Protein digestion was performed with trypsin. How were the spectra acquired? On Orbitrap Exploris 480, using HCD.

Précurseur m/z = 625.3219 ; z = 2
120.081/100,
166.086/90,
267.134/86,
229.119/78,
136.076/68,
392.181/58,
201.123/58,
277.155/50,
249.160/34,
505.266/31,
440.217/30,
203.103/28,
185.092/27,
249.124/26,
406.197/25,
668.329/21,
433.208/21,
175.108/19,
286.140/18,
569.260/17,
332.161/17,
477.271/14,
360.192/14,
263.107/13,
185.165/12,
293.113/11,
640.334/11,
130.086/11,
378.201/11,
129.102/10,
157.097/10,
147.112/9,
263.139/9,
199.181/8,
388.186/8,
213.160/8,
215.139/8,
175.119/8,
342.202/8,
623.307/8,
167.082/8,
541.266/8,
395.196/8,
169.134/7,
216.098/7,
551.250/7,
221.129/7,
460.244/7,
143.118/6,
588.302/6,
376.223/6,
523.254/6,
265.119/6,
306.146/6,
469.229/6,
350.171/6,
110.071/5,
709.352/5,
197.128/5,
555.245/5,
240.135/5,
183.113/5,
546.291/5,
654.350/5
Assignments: imm F 120.081, y1 166.086, y2 267.134, b2 229.119, imm Y 136.076, b3 392.181, a2 201.123, internal YL 277.155, internal YL-CO 249.160, b4 505.266, internal YLY 440.217, internal TT 203.103, internal TT-H2O 185.092, y2-H2O 249.124, internal EYL 406.197, b5 668.329, internal TT-CO 175.108, internal EYLY 569.260, a4 477.271, internal YIT-H2O 360.192, internal EY 293.113, a5 640.334, internal YIT 378.201, internal EYL-H2O 388.186, internal IT 215.139, internal EY-CO 265.119, y4 469.229, y3-H2O 350.171, internal IT-H2O 197.128
Peptide: VEYLYITTTF
Reliability: 0.99
Other possibilities: none in contention
Formula: C61H88N10O18
Theoretical neutral mass: 1248.6278 Da
Mass error: +1.2 ppm
Intensity explained: 76%
Bonds covered: 7 of 9
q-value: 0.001
Measured neutral mass: 1248.629 Da
Stretches of unproven order: V1-E2